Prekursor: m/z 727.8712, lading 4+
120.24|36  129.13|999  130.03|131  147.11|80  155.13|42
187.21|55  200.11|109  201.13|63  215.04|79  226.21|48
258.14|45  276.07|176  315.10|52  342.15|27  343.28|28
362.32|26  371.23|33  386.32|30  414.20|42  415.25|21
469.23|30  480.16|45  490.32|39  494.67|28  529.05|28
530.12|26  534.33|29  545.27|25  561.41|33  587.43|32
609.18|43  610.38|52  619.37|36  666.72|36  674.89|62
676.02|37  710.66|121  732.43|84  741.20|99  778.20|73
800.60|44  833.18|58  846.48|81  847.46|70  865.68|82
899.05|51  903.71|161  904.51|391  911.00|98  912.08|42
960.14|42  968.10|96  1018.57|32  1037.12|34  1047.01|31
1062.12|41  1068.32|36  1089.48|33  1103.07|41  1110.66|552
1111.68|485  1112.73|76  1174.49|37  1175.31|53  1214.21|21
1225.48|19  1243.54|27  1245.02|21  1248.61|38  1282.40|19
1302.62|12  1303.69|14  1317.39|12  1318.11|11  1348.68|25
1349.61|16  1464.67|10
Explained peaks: y1 147.11; y2 276.07; y4 480.16; y5 609.18; y10^2 610.38; y11 1348.68; y11^2 674.89; y12^2 732.43; y14^2 846.48; y15^2 911.00; y16^2 968.10; y17^2 1018.57; y18^2 1062.12; y19^2 1110.66; y20^2 1174.49; y22^3 865.68; y23^3 903.71; b2 200.11; b3 315.10; b4 414.20; b5 561.41; b12^2 666.72; b22^2 1243.54; y1-H2O 129.13; y2-H2O 258.14; imm(F) 120.24; y11 iso1 1349.61
Ranked matches:
  AKDVFKPSTNEDLDELLRVEEGFEK, 99%
Elemental formula: C128H202N32O45; Calculated mass: 2907.4502 Da; Precursor mass error: +1.9 ppm; Matched intensity: 52%; Backbone bonds with an ion: 19 of 24; Observed mass: 2907.456 Da

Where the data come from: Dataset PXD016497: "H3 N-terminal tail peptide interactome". The sample derives from Xenopus laevis. The proteins were cleaved with trypsin. Instrument used: Orbitrap Fusion. Fragmentation used: HCD. Expect fragment mass errors of up to 0.5 m/z.